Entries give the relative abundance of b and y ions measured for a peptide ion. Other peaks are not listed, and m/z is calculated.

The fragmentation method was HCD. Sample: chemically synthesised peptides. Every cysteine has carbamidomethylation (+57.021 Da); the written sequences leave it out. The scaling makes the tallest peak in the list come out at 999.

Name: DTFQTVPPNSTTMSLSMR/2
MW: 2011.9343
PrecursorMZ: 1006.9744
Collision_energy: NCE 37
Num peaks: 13
175.119 80 y1
217.082 30 b2
364.150 30 b3
661.316 110 y12^2
724.348 40 y6
825.396 40 y7
926.443 40 y8
1013.475 60 y9
1127.518 40 y10
1224.571 110 y11
1321.624 999 y12
1420.692 30 y13
1521.740 30 y14

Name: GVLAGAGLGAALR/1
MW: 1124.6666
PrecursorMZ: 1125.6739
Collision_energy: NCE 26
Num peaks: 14
175.119 999 y1
288.203 90 y2
469.277 100 b6
487.299 130 y5
526.298 200 b7
639.382 390 b8
657.404 90 y7
696.404 180 b9
767.441 370 b10
785.463 130 y9
838.478 529 b11
856.500 130 y10
951.562 360 b12
969.584 180 y11

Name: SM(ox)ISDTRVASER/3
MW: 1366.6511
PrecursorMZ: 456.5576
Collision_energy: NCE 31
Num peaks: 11
175.119 110 y1
235.075 230 b2
348.159 20 b3
391.194 10 y3
409.728 889 y7^2
462.231 30 y4
467.241 50 y8^2
510.757 440 y9^2
561.299 30 y5
567.299 999 y10^2
640.817 30 y11^2

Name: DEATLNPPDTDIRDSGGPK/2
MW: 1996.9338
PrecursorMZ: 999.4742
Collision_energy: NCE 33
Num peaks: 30
244.166 40 y2
245.077 180 b2
301.187 30 y3
316.114 200 b3
358.208 20 y4
417.162 290 b4
445.241 100 y5
523.267 20 y10^2
530.246 70 b5
560.267 10 y6
580.781 20 y11^2
629.307 120 y12^2
644.289 60 b6
677.833 999 y13^2
716.369 30 y7
734.855 180 y14^2
741.341 20 b7
791.397 50 y15^2
829.453 260 y8
841.921 50 y16^2
877.439 50 y17^2
941.961 40 y18^2
944.480 30 y9
1045.527 140 y10
1160.554 70 y11
1257.607 230 y12
1354.660 789 y13
1468.703 150 y14
1553.708 10 b14
1581.787 20 y15

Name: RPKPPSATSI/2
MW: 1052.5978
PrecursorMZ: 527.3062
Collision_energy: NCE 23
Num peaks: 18
132.102 40 y1
219.134 220 y2
254.161 300 b2
320.182 100 y3
367.719 100 b7^2
382.256 190 b3
391.219 20 y4
418.243 629 b8^2
461.759 999 b9^2
479.309 20 b4
575.304 30 y6
663.394 30 b6
672.356 210 y7
734.431 160 b7
800.451 130 y8
835.478 150 b8
897.504 70 y9
922.510 40 b9

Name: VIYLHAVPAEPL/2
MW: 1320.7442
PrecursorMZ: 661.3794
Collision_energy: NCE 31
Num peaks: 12
132.102 40 y1
213.160 20 b2
229.155 999 y2
358.197 10 y3
376.223 30 b3
489.307 10 b4
526.287 70 y5
626.366 70 b5
697.403 250 b6
796.472 360 b7
964.561 30 b9
1093.604 120 b10

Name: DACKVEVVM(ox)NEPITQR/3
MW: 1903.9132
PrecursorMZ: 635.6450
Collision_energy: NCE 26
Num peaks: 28
175.119 40 y1
187.071 30 b2
303.178 30 y2
307.685 170 y5^2
347.102 40 b3
401.692 20 b7^2
404.225 100 y3
451.226 40 b8^2
475.197 30 b4
502.745 70 y8^2
517.309 40 y4
524.744 80 b9^2
552.279 30 y9^2
574.265 60 b5
581.765 50 b10^2
614.362 999 y5
646.286 160 b11^2
703.308 140 b6
743.405 70 y6
751.355 70 b13^2
779.917 30 y13^2
802.376 290 b7
857.448 210 y7
859.932 40 y14^2
901.445 210 b8
1004.483 80 y8
1048.480 60 b9
1291.566 30 b11